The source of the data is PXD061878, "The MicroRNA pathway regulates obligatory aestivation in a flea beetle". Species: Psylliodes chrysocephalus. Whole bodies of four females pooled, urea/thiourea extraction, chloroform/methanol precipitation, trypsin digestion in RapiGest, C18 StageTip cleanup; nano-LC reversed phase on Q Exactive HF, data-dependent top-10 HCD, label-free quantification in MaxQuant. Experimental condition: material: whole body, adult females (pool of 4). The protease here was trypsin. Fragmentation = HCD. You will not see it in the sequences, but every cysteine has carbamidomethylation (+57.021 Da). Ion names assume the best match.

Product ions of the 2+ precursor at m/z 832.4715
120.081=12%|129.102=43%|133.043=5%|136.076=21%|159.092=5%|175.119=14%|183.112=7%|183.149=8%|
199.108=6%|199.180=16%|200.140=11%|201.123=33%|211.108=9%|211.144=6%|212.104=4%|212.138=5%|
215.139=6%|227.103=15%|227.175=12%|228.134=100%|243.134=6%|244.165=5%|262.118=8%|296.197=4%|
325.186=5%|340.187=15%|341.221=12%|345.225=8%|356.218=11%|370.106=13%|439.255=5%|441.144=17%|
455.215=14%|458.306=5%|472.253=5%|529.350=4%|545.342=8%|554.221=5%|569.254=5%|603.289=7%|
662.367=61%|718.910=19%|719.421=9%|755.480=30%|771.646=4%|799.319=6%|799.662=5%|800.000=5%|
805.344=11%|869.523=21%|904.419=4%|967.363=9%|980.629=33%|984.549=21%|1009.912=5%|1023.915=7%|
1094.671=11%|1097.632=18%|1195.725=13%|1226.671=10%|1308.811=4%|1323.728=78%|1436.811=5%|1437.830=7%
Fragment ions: b2 (228.134) | y12 (1323.728) | y12^2 (662.367) | internal LS (201.123) | y7 (755.480) | y8 (869.523) | y9 (984.549) | y13^2 (718.910) | y10 (1097.632) | internal PE (227.103) | internal LPE (340.187) | internal PELD (455.215) | y1 (175.119) | b3 (341.221) | a2 (200.140) | y11 (1226.671) | b2-17 (211.108) | internal LP-28 (183.149) | y3 (345.225) | y5 (545.342) | internal LS-18 (183.112) | internal LP (211.144) | internal EL-28 (215.139) | internal EL (243.134) | internal PE-28 (199.108) | y4 (458.306) | internal PELDN (569.254) | internal NLP (325.186) | y13 (1436.811) | internal NP (212.104)
Candidate sequences: {"INLPELDNPLSLAVR": "99%"}
Mass error: -1.2 ppm; Intensity explained: 63%; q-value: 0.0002; Protein: Protein transport protein Sec24C (PSYICH_LOCUS13853, A0A9P0GGX3); Residues: 1284-1298; Organism: Psylliodes chrysocephalus; Order not fixed by the main ion series: I1-N2, P9-L10, A13-V14